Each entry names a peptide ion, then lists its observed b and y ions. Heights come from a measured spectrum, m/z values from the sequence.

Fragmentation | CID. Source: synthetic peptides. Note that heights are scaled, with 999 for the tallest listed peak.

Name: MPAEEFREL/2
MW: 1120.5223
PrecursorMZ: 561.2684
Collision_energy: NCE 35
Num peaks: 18
229.1005 26 b2
261.1445 7 y2
300.1376 71 b3
347.1819 1 y5²⁺
417.2456 44 y3
429.1802 55 b4
431.1998 21 b7²⁺
447.2218 19 y7²⁺
495.7211 999 b8²⁺
495.7482 999 y8²⁺
564.3140 40 y4
693.3566 178 y5
705.2913 10 b6
822.3992 158 y6
861.3923 27 b7
893.4363 213 y7
990.4349 185 b8
990.4891 185 y8

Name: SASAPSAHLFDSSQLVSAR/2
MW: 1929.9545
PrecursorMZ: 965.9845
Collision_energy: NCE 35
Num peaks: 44
317.1456 4 b4
333.1881 99 y3
414.1983 11 b5
432.2565 48 y4
485.2431 5 b10²⁺
501.2303 12 b6
545.3406 57 y5
555.2829 11 y10²⁺
572.2675 27 b7
586.2725 8 b12²⁺
611.8250 4 y11²⁺
673.3992 66 y6
680.3544 71 y12²⁺
709.3264 140 b8
715.8730 39 y13²⁺
750.3599 34 b15²⁺
759.3890 23 y14²⁺
760.4312 85 y7
807.9153 999 y15²⁺
822.4105 233 b9
843.4101 248 b17²⁺
843.4339 248 y16²⁺
847.4632 772 y8
878.9286 16 b18²⁺
886.9500 254 y17²⁺
922.4685 54 y18²⁺
962.4902 1 y9
969.4789 9 b10
1084.5059 401 b11
1109.5586 765 y10
1171.5378 44 b12
1222.6426 538 y11
1258.5698 18 b13
1359.7015 492 y12
1386.6284 37 b14
1430.7386 82 y13
1499.7125 65 b15
1517.7706 72 y14
1598.7809 128 b16
1614.8235 192 y15
1685.8130 16 b17
1685.8606 16 y16
1756.8501 20 b18
1772.8926 1 y17

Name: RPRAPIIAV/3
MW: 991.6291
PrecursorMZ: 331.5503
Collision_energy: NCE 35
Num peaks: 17
118.0863 45 y1
189.1234 31 y2
205.6348 3 b3²⁺
241.1533 1 b4²⁺
254.1611 7 b2
289.6797 7 b5²⁺
302.2074 10 y3
346.2217 13 b6²⁺
370.2449 1 y7²⁺
402.7638 224 b7²⁺
410.2623 1 b3
418.7713 1 y8²⁺
438.2823 999 b8²⁺
481.2994 1 b4
578.3521 1 b5
583.3813 1 y6
691.4362 1 b6

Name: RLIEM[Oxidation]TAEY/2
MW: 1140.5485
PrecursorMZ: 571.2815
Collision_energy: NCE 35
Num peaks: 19
182.0812 292 y1
270.1924 14 b2
311.1237 232 y2
330.1809 16 b5²⁺
380.7047 35 b6²⁺
382.1609 42 y3
383.2765 95 b3
416.2233 149 b7²⁺
480.7446 782 b8²⁺
483.2086 56 y4
512.3191 60 b4
630.2440 40 y5
659.3545 87 b5
759.2866 51 y6
760.4022 95 b6
831.4393 817 b7
872.3706 19 y7
960.4819 999 b8
985.4547 2 y8

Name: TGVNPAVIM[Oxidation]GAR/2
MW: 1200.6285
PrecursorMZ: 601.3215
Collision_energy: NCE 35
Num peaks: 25
175.1190 8 y1
246.1561 5 y2
258.1448 92 b3
303.1775 48 y3
367.2049 2 y7²⁺
372.1878 268 b4
415.7313 189 y8²⁺
450.2129 112 y4
469.2405 19 b5
472.7527 298 y9²⁺
522.2869 67 y10²⁺
540.2776 40 b6
550.7977 12 y11²⁺
563.2970 362 y5
639.3461 107 b7
662.3654 116 y6
733.4025 76 y7
752.4301 48 b8
830.4553 999 y8
899.4655 30 b9
944.4982 245 y9
956.4870 4 b10
1027.5240 30 b11
1043.5667 5 y10
1100.5881 1 y11

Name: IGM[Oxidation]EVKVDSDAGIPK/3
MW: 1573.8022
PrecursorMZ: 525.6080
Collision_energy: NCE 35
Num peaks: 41
171.1128 28 b2
179.1284 3 y3²⁺
243.1577 9 y5²⁺
244.1656 136 y2
300.6712 12 y6²⁺
318.1482 36 b3
337.6807 7 b6²⁺
344.1872 17 y7²⁺
357.2496 13 y3
387.2149 29 b7²⁺
401.7007 6 y8²⁺
414.2711 56 y4
444.7284 95 b8²⁺
447.1908 78 b4
451.2349 35 y9²⁺
485.3082 111 y5
488.2444 42 b9²⁺
515.2824 85 y10²⁺
545.7579 50 b10²⁺
546.2592 90 b5
564.8166 128 y11²⁺
581.2764 13 b11²⁺
600.3351 56 y6
609.7872 27 b12²⁺
629.3379 192 y12²⁺
666.3292 54 b13²⁺
674.3542 68 b6
687.3672 112 y7
702.8556 418 y13²⁺
714.8556 23 b14²⁺
731.3663 999 y14²⁺
773.4226 24 b7
802.3941 74 y8
888.4495 10 b8
901.4625 31 y9
975.4816 3 b9
1029.5575 3 y10
1090.5085 2 b10
1161.5457 4 b11
1218.5671 39 b12
1331.6511 2 b13

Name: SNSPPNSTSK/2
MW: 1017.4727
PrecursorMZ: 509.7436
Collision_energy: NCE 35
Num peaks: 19
147.1128 23 y1
202.0822 493 b2
234.1448 29 y2
289.1143 335 b3
317.1638 6 y6²⁺
335.1925 46 y3
365.6901 186 y7²⁺
386.1670 28 b4
409.2061 476 y8²⁺
422.2245 58 y4
483.2198 208 b5
536.2675 24 y5
597.2627 47 b6
633.3203 138 y6
684.2947 16 b7
730.3730 999 y7
785.3424 25 b8
817.4050 794 y8
872.3745 23 b9

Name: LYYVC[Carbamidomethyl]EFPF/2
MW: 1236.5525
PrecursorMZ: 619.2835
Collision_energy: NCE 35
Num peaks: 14
263.1390 551 y2
277.1547 37 b2
410.2074 409 y3
440.2180 89 b3
539.2500 289 y4
539.2864 289 b4
699.2807 441 y5
699.3171 441 b5
798.3491 102 y6
828.3597 578 b6
961.4124 66 y7
975.4280 999 b7
1072.4808 19 b8
1124.4757 7 y8